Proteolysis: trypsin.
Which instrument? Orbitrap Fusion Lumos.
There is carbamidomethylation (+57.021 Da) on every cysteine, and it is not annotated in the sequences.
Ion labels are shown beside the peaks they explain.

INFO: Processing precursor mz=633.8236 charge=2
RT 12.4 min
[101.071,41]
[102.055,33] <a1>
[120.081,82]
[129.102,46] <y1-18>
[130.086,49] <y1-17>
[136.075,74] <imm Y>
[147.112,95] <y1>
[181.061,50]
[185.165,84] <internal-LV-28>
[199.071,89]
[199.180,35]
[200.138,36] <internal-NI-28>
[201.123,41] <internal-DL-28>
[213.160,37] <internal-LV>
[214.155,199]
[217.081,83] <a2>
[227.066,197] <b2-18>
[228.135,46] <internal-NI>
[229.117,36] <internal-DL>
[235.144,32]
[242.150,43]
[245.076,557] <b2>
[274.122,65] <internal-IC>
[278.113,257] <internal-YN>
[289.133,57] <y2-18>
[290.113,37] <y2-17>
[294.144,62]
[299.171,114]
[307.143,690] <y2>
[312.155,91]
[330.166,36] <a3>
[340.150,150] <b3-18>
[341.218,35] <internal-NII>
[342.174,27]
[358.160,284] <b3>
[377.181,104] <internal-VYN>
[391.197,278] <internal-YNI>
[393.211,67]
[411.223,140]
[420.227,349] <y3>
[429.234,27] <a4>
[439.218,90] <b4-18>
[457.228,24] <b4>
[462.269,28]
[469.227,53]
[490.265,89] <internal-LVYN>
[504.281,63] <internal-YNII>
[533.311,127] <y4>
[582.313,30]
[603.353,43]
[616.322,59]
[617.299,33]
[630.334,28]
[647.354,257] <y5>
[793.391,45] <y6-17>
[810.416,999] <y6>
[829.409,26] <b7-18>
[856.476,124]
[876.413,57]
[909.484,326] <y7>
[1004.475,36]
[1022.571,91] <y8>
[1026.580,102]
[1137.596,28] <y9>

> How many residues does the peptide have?
Residue count: 10.

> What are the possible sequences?
EDLVYNIICK
Match probability: 0.99